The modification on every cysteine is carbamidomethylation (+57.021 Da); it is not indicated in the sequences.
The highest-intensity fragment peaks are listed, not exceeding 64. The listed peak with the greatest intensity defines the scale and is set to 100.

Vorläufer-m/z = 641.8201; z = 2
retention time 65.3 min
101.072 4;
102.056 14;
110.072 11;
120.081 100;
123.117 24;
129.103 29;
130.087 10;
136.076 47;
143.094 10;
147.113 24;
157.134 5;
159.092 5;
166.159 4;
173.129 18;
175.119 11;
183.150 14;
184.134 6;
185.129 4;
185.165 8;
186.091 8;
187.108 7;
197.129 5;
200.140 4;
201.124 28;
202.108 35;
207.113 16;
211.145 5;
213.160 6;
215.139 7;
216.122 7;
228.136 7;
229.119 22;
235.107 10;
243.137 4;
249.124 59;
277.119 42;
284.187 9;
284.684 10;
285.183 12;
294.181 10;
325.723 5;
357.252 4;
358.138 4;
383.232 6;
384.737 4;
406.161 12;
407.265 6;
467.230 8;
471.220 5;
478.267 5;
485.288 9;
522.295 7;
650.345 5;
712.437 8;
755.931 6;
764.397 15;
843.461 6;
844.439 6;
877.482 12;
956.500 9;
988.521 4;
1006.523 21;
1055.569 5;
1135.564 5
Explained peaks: immonium Q 101.072, immonium E 102.056, immonium F 120.081, y1-18 129.103, y1-17 130.087, y1 147.113, a2 249.124, b2 277.119, y2 294.181, internal NQD 358.138, b3 406.161, y3 407.265, internal LNQD 471.220, y4 522.295, y5 650.345, y6 764.397, y7 877.482, y8-18 988.521, y8 1006.523, y9 1135.564
Leading candidate: FEELNQDLFK
ID confidence: 99%
PTMs: none; Precursor error: +1.2 ppm; Matched intensity: 46%; Cleavages seen: 9 of 9; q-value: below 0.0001; Protein: Heat shock protein 70 (Hsp, D7G5X8); Residues: 170-179; Stretches of unproven order: none

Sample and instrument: The biological source of the sample is Ectocarpus siliculosus. Conditions of this sample: strain: Ec32; material: histones from isolated nuclei; extract: acid-extracted histones, SDS-PAGE gel band, protease digest. Digestion: trypsin. Fragment spectra were generated by HCD and measured on Q Exactive HF-X.